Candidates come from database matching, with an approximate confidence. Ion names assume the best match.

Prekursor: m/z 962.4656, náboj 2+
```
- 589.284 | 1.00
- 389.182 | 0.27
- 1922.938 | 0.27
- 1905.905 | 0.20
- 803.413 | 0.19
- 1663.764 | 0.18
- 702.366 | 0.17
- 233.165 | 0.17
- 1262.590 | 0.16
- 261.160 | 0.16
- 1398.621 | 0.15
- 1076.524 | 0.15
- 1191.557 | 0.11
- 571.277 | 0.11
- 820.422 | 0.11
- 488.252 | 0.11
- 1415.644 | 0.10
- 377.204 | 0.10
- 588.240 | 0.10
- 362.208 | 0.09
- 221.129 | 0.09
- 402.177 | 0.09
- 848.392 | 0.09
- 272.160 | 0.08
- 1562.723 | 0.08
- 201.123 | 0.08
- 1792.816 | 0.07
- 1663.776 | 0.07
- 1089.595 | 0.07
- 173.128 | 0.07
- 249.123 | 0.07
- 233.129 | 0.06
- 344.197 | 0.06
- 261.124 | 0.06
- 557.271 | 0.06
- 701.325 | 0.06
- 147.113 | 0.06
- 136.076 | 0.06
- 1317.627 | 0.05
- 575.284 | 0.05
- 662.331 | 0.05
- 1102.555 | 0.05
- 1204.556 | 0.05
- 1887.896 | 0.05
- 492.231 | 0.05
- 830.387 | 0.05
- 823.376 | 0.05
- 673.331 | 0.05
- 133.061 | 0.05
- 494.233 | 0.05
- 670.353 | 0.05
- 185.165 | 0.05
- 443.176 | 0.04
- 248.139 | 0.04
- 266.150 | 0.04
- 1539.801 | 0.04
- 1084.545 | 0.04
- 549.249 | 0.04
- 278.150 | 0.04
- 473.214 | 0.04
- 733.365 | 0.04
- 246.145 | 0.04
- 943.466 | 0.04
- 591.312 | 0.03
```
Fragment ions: y1 (147.113); y3 (377.204); y4 (492.231); y5 (589.284); y6 (702.366); y7 (803.413); y9 (1076.524); y10 (1191.557); y11 (1262.590); y12 (1415.644); y13 (1562.723); y14 (1663.764); b2 (261.160); b3 (362.208); b5 (662.331); b6 (733.365); b7 (848.392); y5-H2O (571.277); y12-NH3 (1398.621); y14-H2O++ (823.376); y15-H2O (1792.816); b3-H2O (344.197); b7-H2O (830.387); b8-H2O (943.466); b10-H2O (1204.556); b11-H2O (1317.627); a2 (233.165); internal FT-CO (221.129); internal FT (249.123); internal TFH(ox) (402.177); internal PDTE (443.176); internal TFH(ox)A (473.214); internal IC(cam)TL (488.252); internal FTFH(ox) (549.249)
Best candidate: LFTFH(ox)ADIC(cam)TLPDTEK
Assignment confidence: 90%
Modifications: oxidation on H5 and carbamidomethylation on C9
Formula: C86H130N20O28S
Monoisotopic mass: 1922.9084 Da
Error: +4.3 ppm
Cleavages seen: 12 of 15
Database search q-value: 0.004
Protein's organism: Bos taurus

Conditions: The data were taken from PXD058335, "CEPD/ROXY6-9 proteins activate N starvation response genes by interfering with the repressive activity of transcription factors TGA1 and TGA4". Sample origin: Arabidopsis thaliana. Sample conditions: strain: Col-0; material: root; treatment: biotin 150 µM, 1 h; extract: streptavidin pull-down of biotinylated proteins. Proteolysis: trypsin. The measurements were made on Q Exactive HF. Fragment m/z values are singly charged equivalents where a charge could be assigned, and as recorded otherwise.